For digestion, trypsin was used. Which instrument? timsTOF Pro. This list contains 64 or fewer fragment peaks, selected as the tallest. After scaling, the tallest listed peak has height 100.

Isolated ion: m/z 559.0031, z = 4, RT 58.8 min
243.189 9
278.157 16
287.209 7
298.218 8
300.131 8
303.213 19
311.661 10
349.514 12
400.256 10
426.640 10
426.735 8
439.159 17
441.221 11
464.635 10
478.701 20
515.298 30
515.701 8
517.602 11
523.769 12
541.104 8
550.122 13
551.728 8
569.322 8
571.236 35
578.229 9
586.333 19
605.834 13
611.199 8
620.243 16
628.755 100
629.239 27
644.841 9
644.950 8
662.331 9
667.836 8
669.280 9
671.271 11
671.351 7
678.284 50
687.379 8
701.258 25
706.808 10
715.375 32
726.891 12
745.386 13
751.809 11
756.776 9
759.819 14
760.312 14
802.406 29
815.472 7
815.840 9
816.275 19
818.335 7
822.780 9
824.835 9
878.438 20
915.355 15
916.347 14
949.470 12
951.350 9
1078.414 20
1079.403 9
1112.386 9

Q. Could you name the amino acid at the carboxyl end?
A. That is lysine (K).

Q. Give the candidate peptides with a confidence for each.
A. {"LKGTWEYVDGEHFDDYMK": 0.99}

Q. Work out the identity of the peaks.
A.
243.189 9 none
278.157 16 y2
287.209 7 none
298.218 8 none
300.131 8 none
303.213 19 none
311.661 10 none
349.514 12 none
400.256 10 b4
426.640 10 none
426.735 8 none
439.159 17 internal DGEH
441.221 11 y3
464.635 10 none
478.701 20 none
515.298 30 none
515.701 8 none
517.602 11 none
523.769 12 none
541.104 8 none
550.122 13 none
551.728 8 none
569.322 8 none
571.236 35 y9++
578.229 9 none
586.333 19 b5
605.834 13 none
611.199 8 none
620.243 16 y10-NH3++
628.755 100 y10++
629.239 27 none
644.841 9 none
644.950 8 none
662.331 9 none
667.836 8 none
669.280 9 y11-H2O++
671.271 11 y5
671.351 7 none
678.284 50 y11++
687.379 8 a6
701.258 25 none
706.808 10 none
715.375 32 b6
726.891 12 none
745.386 13 none
751.809 11 none
756.776 9 none
759.819 14 y12++
760.312 14 none
802.406 29 none
815.472 7 none
815.840 9 none
816.275 19 none
818.335 7 y6
822.780 9 none
824.835 9 none
878.438 20 b7
915.355 15 none
916.347 14 none
949.470 12 none
951.350 9 none
1078.414 20 none
1079.403 9 none
1112.386 9 none

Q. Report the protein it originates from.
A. Poly [ADP-ribose] polymerase (EDS130_LOCUS14999, A0A814H099, Adineta ricciae), residues 2422 to 2439 (other genes whose proteins hold it: 2).

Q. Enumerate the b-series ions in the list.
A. b4, b5, b6 and b7.